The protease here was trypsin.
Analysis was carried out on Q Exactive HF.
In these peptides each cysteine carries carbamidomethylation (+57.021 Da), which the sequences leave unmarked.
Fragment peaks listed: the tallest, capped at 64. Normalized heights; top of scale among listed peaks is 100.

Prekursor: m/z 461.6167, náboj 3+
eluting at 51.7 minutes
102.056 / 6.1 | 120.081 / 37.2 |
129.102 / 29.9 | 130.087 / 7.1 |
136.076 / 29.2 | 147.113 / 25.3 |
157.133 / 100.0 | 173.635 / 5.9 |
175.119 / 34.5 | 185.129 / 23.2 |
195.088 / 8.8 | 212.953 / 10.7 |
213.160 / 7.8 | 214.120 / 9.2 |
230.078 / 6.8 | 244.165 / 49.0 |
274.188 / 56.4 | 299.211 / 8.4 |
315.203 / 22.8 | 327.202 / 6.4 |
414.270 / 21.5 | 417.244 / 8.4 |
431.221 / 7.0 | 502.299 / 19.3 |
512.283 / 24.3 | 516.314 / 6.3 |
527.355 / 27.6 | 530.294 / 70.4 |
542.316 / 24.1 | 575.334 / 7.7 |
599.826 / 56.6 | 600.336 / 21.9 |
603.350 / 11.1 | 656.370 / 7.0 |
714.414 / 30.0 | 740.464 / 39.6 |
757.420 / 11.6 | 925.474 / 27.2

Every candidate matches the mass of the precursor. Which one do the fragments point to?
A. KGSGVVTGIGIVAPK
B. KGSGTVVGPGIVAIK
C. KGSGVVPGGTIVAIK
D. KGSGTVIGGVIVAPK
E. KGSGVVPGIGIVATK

Answer: D

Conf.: confident, 99%
Assigned peaks: 147.113 = y1 | 244.165 = y2 | 315.203 = y3 | 414.270 = y4 | 527.355 = y5 | 740.464 = y8 | 431.221 = b5 | 530.294 = b6 | 757.420 = b9 | 129.102 = y1-H2O | 130.087 = y1-NH3 | 512.283 = b6-H2O | 502.299 = a6 | 214.120 = int GGV | 327.202 = int VIGG